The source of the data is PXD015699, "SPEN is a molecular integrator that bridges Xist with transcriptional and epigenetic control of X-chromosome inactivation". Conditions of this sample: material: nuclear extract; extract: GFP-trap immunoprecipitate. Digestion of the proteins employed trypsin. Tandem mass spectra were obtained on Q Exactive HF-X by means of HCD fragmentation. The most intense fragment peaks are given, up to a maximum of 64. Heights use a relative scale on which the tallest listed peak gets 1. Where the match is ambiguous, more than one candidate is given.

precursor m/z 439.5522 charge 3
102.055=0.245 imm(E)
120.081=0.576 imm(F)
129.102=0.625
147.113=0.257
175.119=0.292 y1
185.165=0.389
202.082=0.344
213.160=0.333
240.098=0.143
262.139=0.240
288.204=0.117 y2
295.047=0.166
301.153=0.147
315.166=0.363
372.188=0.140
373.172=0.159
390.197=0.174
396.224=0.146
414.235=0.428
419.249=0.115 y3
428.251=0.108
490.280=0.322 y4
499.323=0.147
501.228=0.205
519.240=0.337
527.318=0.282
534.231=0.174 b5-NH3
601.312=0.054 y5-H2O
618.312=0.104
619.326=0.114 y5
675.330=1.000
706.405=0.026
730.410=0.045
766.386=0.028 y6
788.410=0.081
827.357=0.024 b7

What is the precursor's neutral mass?
That works out to 1315.635 Da: (m/z − 1.00728) × 3.

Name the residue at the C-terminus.
Arginine, i.e. R.

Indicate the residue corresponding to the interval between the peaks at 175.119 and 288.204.
Measured gap 113.085 versus residue mass 113.084: a match to leucine or isoleucine (L/I).

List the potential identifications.
QAHVDFEAMLR (0.99)
Looks chimeric with: IVSNLLGVEQDK (3+, m/z 438.91): 147.113 y1 | 213.160 b2 | 262.139 y2 | 390.197 y3 | 414.235 b4 | 519.240 y4 | 527.318 b5 | 618.312 y5 | 675.330 y6 | 788.410 y7